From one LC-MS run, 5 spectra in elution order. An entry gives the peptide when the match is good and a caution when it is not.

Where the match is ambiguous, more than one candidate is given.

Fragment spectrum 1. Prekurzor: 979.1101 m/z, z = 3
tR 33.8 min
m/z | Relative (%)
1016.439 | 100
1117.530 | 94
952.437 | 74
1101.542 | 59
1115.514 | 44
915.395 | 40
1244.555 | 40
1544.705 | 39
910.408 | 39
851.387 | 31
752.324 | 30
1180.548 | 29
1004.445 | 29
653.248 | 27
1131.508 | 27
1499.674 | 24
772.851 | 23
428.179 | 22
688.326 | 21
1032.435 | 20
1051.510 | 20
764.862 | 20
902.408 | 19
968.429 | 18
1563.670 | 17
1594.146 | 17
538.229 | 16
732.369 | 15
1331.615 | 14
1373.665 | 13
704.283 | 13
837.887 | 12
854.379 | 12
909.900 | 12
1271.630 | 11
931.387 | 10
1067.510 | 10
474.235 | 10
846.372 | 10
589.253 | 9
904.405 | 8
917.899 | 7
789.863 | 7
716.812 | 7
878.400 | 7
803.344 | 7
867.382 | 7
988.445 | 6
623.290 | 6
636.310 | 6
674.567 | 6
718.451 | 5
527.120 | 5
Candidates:
#1 LP(ox)DSFRPSSNPGTGDFEVTYVDDTM(ox)R	0.50
#2 LPDSFRPSSNP(ox)GTGDFEVTYVDDTM(ox)R	0.15
The peaks do not settle the modification site.
Peak assignments (top candidate):
| m/z | ion |
|---|---|
| 1016.439 | y8+ |
| 1117.530 | b10+ |
| 952.437 | y8-CH4SO+ |
| 1115.514 | y9+ |
| 915.395 | y7+ |
| 1244.555 | y10+ |
| 1544.705 | b15+ |
| 851.387 | y7-CH4SO+ |
| 752.324 | y6+ |
| 1180.548 | y21++ |
| 653.248 | y5+ |
| 1499.674 | y13-CH4SO+ |
| 772.851 | b15++ |
| 428.179 | int. PGTGD |
| 688.326 | y6-CH4SO+ |
| 1051.510 | y9-CH4SO+ |
| 902.408 | b17-NH3++ |
| 1563.670 | y13+ |
| 538.229 | y4+ |
| 732.369 | b6+ |
| 837.887 | b16-NH3++ |
| 909.900 | y16++ |
| 474.235 | y4-CH4SO+ |
| 846.372 | b16++ |
| 636.310 | b12++ |

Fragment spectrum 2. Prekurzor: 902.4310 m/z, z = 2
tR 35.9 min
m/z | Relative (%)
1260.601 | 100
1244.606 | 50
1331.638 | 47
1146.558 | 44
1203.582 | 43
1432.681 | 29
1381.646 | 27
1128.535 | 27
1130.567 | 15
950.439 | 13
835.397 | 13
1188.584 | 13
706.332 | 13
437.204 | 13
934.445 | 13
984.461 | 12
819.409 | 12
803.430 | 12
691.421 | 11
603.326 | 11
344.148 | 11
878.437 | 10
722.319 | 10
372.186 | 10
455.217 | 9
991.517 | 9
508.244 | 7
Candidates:
#1 ELETAGGP(ox)VDLTDDLDK	0.70
Peak assignments:
| m/z | ion |
|---|---|
| 1260.601 | y12+ |
| 1331.638 | y13+ |
| 1146.558 | y10+ |
| 1203.582 | y11+ |
| 1432.681 | y14+ |
| 1128.535 | y10-H2O+ |
| 706.332 | y6+ |
| 934.445 | y8+ |
| 819.409 | y7+ |
| 344.148 | int. DDL |
| 455.217 | b4-H2O+ |
| 508.244 | y9-H2O++ |

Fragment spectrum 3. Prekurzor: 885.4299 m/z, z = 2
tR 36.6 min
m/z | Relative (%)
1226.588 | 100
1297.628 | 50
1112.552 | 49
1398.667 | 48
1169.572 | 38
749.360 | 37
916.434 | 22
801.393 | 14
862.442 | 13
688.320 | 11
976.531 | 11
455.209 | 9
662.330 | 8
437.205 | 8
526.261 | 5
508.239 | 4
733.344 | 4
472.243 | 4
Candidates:
#1 ELETAGGPVDLTDD(-h2o)LDK	0.40
#2 ELETAGGPVDLTDDLD(-h2o)K	0.40
#3 ELETAGGPVDLTD(-h2o)DLDK	0.10
The peaks do not settle the modification site.
Peak assignments (top candidate):
| m/z | ion |
|---|---|
| 1226.588 | y12+ |
| 1297.628 | y13+ |
| 1112.552 | y10+ |
| 1398.667 | y14+ |
| 1169.572 | y11+ |
| 916.434 | y8+ |
| 801.393 | y7+ |
| 688.320 | y6+ |
| 455.209 | b4-H2O+ |
| 526.261 | b5-H2O+ |
| 472.243 | y4+ |

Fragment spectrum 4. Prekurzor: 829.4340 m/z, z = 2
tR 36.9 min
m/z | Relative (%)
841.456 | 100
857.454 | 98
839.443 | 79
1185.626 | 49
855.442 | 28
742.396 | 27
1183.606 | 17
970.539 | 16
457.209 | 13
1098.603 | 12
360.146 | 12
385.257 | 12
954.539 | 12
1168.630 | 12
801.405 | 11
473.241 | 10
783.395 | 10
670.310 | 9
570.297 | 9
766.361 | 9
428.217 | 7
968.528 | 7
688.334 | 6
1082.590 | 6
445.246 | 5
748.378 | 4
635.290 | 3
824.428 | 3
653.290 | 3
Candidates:
#1 TSGNLSQIPP(ox)FDIPR	0.20
#2 TSGNLSQIP(ox)PFDIPR	0.20
The peaks do not settle the modification site.
Peak assignments (top candidate):
| m/z | ion |
|---|---|
| 857.454 | y7+ |
| 839.443 | y7-H2O+ |
| 1185.626 | y10+ |
| 742.396 | y6-H2O+ |
| 970.539 | y8+ |
| 1098.603 | y9+ |
| 360.146 | b4+ |
| 385.257 | y3+ |
| 801.405 | b8+ |
| 473.241 | b5+ |
| 783.395 | b8-H2O+ |
| 670.310 | b7-H2O+ |
| 688.334 | b7+ |
| 445.246 | a5+ |

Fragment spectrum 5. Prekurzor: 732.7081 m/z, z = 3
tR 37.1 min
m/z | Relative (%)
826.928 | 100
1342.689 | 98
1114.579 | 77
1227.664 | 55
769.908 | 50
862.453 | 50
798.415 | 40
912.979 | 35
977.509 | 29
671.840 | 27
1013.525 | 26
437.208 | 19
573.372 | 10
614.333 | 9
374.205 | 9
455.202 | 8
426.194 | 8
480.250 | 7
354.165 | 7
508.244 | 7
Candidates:
#1 ELETAGGPVDLTD(-h2o)DLDKLQGK	0.30
#2 ELETAGGPVDLTDD(-h2o)LDKLQGK	0.30
#3 ELETAGGPVDLTDDLD(-h2o)KLQGK	0.30
The peaks do not settle the modification site.
Peak assignments (top candidate):
| m/z | ion |
|---|---|
| 826.928 | y16++ |
| 1342.689 | y12+ |
| 1114.579 | y10+ |
| 1227.664 | y11+ |
| 769.908 | y14++ |
| 862.453 | y17++ |
| 798.415 | y15++ |
| 912.979 | y18++ |
| 977.509 | y19++ |
| 671.840 | y12++ |
| 1013.525 | y9+ |
| 573.372 | y5+ |
| 614.333 | y11++ |
| 354.165 | b3-H2O+ |

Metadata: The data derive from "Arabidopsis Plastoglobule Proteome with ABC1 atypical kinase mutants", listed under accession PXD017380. The sample was taken from Arabidopsis thaliana. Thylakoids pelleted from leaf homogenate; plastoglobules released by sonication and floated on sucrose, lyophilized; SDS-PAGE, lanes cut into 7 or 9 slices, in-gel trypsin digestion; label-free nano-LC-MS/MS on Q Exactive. The sample: strain: Col-0; time: 2.5 weeks growth; medium: soil, 16 hour photoperiod. Peptides were produced with trypsin as the protease. Tandem mass spectra were obtained on Q Exactive.